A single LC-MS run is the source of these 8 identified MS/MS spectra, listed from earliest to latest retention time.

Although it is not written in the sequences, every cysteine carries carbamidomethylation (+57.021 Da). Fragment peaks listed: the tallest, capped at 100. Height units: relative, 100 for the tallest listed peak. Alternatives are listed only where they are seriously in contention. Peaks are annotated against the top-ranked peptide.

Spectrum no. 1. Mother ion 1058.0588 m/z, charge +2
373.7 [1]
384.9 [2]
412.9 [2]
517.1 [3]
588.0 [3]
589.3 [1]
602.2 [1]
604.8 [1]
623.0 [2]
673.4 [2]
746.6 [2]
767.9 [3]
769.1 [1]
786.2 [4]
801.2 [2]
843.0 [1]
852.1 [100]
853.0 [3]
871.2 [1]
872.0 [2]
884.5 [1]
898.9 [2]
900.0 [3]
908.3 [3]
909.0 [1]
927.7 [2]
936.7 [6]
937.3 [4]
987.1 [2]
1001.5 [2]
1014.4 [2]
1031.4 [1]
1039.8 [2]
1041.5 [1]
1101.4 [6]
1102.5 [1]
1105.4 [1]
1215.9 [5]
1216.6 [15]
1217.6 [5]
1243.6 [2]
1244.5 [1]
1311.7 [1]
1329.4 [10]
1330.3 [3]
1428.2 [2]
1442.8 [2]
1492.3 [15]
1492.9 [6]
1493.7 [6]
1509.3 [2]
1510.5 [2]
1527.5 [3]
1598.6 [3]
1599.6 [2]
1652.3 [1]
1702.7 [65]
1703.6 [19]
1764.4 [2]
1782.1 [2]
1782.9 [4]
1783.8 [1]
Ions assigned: 412.9 is b4, 517.1 is y5, 588.0 is y6, 623.0 is b6, 786.2 is b7, 801.2 is y8, 852.1 is y16^2, 908.3 is y17^2, 936.7 is y18^2, 1101.4 is y11, 1102.5 is y11 isotope, 1216.6 is y12, 1217.6 is y12 isotope, 1329.4 is y13, 1330.3 is y13 isotope, 1492.3 is y14, 1510.5 is b14-17, 1527.5 is b14, 1598.6 is b15, 1599.6 is b15 isotope, 1702.7 is y16, 1703.6 is y16 isotope, 1782.9 is b17, 1783.8 is b17 isotope
Assignment: EIGIPIYIDNDANVAALGEK
Estimated probability: 0.99
Elemental formula: C94H151N23O32 | Taxon: Trichococcus patagoniensis

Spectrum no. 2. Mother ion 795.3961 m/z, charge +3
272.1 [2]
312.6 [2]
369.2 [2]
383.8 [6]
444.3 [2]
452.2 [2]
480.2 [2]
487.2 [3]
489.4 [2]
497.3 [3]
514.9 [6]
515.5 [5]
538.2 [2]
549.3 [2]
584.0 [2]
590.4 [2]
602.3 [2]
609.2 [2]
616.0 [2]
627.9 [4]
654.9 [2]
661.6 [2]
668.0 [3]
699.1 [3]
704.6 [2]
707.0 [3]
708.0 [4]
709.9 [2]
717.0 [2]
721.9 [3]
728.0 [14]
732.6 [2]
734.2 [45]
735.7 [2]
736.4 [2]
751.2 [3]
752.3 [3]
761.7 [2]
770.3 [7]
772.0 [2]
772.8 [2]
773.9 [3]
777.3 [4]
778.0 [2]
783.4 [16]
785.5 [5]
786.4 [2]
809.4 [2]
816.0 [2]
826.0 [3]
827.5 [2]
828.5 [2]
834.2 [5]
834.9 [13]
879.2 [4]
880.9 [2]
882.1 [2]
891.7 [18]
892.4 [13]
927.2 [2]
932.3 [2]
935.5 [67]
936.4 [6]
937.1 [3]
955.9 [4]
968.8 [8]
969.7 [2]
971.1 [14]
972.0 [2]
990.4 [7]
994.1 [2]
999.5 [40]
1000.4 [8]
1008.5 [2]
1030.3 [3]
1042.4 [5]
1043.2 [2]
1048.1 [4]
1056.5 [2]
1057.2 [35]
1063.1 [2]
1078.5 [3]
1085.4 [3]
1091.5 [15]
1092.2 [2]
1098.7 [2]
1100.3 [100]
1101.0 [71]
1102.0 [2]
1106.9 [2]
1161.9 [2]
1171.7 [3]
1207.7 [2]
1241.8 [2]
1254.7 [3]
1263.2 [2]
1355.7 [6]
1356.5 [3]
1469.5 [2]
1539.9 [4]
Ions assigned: 369.2 is b4-18, 602.3 is b7, 728.0 is y22-18^3, 734.2 is y22^3, 834.9 is b17^2 or y16^2, 891.7 is b18^2, 892.4 is y17^2, 935.5 is y18^2, 971.1 is y19^2, 999.5 is y20^2, 1057.2 is y21^2, 1091.5 is y22-18^2, 1100.3 is y22^2, 1254.7 is y11, 1355.7 is y12, 1539.9 is y14
Assignment: AISDGASDGAALTFDEFIAEAGKK
Estimated probability: 0.90
Elemental formula: C104H162N26O38 | Taxon: Trichococcus patagoniensis

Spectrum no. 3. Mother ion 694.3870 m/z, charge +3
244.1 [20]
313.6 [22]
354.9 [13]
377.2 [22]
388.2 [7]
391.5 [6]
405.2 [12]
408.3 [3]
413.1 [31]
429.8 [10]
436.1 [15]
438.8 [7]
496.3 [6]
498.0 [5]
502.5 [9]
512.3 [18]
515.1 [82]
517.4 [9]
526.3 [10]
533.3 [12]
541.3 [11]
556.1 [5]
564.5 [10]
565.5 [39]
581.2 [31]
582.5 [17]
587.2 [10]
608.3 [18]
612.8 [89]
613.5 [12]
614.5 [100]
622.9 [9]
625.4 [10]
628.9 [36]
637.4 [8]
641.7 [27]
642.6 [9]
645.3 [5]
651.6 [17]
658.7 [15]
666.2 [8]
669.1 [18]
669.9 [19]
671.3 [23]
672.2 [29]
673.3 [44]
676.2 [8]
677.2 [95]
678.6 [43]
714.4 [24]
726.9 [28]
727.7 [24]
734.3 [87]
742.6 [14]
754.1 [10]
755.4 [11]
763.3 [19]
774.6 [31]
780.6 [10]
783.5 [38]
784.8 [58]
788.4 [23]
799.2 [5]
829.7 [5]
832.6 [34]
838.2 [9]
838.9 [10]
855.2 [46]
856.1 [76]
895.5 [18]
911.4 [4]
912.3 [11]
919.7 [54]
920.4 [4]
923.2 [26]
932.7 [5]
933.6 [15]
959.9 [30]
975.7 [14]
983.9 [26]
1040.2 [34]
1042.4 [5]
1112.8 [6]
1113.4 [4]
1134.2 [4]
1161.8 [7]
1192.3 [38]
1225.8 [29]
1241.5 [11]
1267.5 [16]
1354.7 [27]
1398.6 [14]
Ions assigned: 515.1 is y5, 556.1 is b5, 613.5 is b12^2, 614.5 is y6, 678.6 is y13^2, 734.3 is b14^2, 763.3 is y15^2, 832.6 is b16^2, 912.3 is b9, 932.7 is b18^2, 1354.7 is b13
Assignment: LAEEILGDAEAIELVPVTAK
Estimated probability: 0.99
Elemental formula: C93H157N21O32 | Taxon: Trichococcus patagoniensis

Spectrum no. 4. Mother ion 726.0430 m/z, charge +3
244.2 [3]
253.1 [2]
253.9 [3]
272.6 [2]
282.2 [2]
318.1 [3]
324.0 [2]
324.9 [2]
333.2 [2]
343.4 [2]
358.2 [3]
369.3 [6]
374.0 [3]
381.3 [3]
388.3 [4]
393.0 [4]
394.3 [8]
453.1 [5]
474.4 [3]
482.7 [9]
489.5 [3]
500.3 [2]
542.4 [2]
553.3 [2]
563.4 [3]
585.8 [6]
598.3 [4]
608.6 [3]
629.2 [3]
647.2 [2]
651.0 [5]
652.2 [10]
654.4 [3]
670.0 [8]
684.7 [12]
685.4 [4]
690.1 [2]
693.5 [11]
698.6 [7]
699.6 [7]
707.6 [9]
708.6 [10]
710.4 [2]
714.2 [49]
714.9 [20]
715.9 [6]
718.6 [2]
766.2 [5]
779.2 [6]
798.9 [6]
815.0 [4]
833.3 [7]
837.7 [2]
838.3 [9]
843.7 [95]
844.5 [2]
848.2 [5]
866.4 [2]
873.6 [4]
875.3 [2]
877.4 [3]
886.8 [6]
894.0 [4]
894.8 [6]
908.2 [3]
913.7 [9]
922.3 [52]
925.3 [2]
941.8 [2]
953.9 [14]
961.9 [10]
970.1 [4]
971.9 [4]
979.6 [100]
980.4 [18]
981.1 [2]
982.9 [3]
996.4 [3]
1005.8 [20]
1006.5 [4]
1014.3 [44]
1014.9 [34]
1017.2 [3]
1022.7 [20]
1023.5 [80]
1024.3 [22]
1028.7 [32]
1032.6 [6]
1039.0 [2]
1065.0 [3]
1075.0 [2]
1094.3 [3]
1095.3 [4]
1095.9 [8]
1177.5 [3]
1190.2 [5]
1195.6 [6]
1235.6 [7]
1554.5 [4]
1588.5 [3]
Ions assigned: 333.2 is b3, 388.3 is y3, 500.3 is y4-17, 843.7 is y14^2, 894.0 is y15^2, 913.7 is y16-18^2, 922.3 is y16^2, 979.6 is y17^2, 1014.3 is y18-18^2, 1023.5 is y18^2, 1195.6 is y10
Assignment: MSNGTPFFVTSLDVYEKLK
Estimated probability: 0.99
Elemental formula: C100H154N22O30S | Taxon: Trichococcus patagoniensis

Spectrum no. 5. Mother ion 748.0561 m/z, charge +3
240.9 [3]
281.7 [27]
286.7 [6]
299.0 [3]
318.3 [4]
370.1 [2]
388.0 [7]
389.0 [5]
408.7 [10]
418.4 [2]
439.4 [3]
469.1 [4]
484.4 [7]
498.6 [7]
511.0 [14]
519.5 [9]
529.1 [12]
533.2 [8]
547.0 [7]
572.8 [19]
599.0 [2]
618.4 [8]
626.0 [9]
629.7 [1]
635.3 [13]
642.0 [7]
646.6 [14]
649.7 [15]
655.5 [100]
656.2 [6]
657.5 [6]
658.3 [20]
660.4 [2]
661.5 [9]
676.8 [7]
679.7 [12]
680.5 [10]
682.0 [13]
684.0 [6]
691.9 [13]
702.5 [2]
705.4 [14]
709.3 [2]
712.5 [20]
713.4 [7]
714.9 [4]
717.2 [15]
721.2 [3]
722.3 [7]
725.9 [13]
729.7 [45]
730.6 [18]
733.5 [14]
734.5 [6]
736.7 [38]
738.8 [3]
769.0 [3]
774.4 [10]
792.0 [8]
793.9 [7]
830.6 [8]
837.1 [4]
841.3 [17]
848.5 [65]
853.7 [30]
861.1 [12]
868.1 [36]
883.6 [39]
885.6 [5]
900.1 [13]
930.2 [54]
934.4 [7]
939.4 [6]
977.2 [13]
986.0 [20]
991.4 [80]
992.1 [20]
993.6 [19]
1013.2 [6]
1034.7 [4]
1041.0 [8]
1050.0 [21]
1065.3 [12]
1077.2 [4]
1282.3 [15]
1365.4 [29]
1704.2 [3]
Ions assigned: 655.5 is y18-18^3, 660.4 is b6, 661.5 is y18^3, 679.7 is b13^2, 792.0 is y14^2, 848.5 is y15^2, 853.7 is b16^2, 883.6 is y16^2, 885.6 is y7, 991.4 is y18^2 or b18^2, 1065.3 is y19^2
Assignment: LFSQALSPISEAISDFM(+15.99)KNK
Estimated probability: 0.90
Elemental formula: C100H160N24O32S | Taxon: Trichococcus patagoniensis

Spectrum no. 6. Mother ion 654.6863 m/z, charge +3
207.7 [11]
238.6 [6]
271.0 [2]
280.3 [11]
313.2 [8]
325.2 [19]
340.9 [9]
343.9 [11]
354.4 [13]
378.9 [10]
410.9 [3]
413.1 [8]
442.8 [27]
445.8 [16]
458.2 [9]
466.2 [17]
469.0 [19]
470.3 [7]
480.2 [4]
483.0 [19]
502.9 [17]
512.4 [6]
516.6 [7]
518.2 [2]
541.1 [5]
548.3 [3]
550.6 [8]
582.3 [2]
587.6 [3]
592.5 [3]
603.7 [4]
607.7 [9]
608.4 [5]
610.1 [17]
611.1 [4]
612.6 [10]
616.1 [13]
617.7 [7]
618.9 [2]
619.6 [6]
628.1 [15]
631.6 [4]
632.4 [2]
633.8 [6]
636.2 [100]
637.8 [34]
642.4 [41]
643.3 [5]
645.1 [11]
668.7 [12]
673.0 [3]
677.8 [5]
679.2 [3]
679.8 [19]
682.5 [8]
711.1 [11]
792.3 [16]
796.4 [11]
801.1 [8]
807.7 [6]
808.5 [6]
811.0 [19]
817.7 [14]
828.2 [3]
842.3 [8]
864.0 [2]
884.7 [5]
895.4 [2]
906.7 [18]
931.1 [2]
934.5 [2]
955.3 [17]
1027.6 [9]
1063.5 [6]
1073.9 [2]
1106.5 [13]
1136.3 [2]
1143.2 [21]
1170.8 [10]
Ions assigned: 378.9 is y3, 466.2 is b5-18, 470.3 is y8^2, 512.4 is b12^2, 541.1 is b6, 608.4 is y5, 636.2 is b7-18, 642.4 is b14^2, 677.8 is b15^2, 679.2 is y6, 792.3 is y7, 796.4 is y16^2, 895.4 is b10, 931.1 is y19^2, 934.5 is b11-18, 1170.8 is b13
Assignment: TLGVIGLGAIGAM(+15.99)LANDGFR
Estimated probability: 0.99
Elemental formula: C86H144N24O26S | Taxon: Trichococcus patagoniensis

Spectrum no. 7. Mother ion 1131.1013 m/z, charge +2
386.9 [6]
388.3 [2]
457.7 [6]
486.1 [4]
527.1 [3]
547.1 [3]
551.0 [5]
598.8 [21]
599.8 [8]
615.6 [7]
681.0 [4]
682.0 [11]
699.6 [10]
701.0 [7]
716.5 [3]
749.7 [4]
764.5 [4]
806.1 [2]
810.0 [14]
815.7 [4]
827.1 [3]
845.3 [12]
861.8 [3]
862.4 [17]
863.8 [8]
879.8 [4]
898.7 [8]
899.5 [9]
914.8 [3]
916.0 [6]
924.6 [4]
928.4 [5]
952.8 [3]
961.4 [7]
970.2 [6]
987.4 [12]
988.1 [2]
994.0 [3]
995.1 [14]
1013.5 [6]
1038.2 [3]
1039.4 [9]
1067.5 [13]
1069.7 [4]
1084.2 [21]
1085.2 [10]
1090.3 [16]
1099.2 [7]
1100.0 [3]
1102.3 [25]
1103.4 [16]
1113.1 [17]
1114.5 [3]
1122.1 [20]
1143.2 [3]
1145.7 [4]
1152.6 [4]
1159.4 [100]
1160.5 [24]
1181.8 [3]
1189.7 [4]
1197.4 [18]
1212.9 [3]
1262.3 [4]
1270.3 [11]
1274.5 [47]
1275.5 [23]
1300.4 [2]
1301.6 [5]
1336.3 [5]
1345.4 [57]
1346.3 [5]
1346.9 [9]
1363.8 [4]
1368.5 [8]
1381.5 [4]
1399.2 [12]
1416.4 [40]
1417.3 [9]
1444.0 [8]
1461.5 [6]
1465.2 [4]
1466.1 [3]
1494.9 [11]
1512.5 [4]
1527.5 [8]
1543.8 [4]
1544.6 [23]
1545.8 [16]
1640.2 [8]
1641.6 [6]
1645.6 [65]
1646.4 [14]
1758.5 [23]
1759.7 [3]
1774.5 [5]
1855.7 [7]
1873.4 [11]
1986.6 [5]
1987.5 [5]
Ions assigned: 386.9 is b3-17, 486.1 is b4-17, 827.1 is b7-18, 845.3 is b7, 862.4 is y8, 879.8 is y17^2, 961.4 is y9, 970.2 is b9-17, 987.4 is b9, 1084.2 is b10-18, 1085.2 is b10-18 isotope, 1102.3 is b10, 1103.4 is b10 isotope, 1122.1 is prec-18^2, 1159.4 is y11, 1160.5 is y11 isotope, 1274.5 is y12, 1275.5 is y12 isotope, 1300.4 is b12, 1345.4 is y13, 1346.3 is y13 isotope, 1381.5 is b13-18, 1416.4 is y14, 1417.3 is y14 isotope, 1512.5 is b14, 1527.5 is y15-17, 1544.6 is y15, 1641.6 is b15-18, 1645.6 is y16, 1646.4 is y16 isotope, 1758.5 is y17, 1759.7 is y17 isotope, 1774.5 is b16, 1855.7 is b17-18
Assignment: QQM(+15.99)VLTQAADPTVLFDVLAGK
Estimated probability: 0.99
Elemental formula: C100H165N25O32S | Taxon: Trichococcus patagoniensis

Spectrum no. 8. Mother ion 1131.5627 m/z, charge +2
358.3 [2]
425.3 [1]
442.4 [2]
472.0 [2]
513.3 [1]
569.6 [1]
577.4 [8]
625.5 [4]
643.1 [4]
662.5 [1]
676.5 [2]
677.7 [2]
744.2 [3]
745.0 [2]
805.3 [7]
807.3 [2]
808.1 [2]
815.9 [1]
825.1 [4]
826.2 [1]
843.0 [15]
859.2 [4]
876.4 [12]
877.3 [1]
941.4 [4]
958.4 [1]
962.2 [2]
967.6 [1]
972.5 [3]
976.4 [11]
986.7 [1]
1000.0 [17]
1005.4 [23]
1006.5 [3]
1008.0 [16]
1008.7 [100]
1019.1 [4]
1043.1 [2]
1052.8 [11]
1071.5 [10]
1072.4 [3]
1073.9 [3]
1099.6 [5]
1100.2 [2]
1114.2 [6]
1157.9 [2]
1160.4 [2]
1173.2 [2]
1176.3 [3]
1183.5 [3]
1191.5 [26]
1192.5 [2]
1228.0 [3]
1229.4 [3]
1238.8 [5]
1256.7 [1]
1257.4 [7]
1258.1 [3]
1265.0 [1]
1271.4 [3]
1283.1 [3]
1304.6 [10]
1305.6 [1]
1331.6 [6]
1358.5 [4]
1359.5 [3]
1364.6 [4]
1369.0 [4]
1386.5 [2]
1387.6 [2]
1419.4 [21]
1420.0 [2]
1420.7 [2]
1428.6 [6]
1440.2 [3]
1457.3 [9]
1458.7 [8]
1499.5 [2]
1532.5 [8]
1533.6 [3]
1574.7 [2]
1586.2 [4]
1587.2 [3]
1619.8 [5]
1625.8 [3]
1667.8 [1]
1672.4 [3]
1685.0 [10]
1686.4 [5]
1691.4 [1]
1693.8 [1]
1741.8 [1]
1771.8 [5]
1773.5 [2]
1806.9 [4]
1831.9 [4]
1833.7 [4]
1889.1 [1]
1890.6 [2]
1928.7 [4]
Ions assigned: 577.4 is y5, 643.1 is b6, 805.3 is y7, 876.4 is y8, 877.3 is y8 isotope, 1000.0 is y18-18^2 or y18-17^2, 1005.4 is y9, 1006.5 is y9 isotope, 1008.7 is y18^2, 1071.5 is b10, 1072.4 is b10 isotope, 1191.5 is y10, 1192.5 is y10 isotope, 1304.6 is y11, 1305.6 is y11 isotope, 1419.4 is y12, 1532.5 is y13, 1533.6 is y13 isotope, 1619.8 is y14
Assignment: FVPLDASLDIWEAEVM(+15.99)GEPK
Estimated probability: 0.99
Elemental formula: C103H156N22O33S | Taxon: Trichococcus patagoniensis

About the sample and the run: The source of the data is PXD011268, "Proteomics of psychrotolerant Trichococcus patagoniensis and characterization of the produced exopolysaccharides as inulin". Derived from Trichococcus patagoniensis. Recorded for this sample: strain: DSM 18806T; material: cells; treatment: growth at 30 °C; extract: French press lysate, in-gel tryptic digest; fraction: gel slice c. Digestion protease: trypsin. How were the spectra acquired? On LTQ Orbitrap, using CID. The fragment scans are low resolution (about ±0.5 m/z).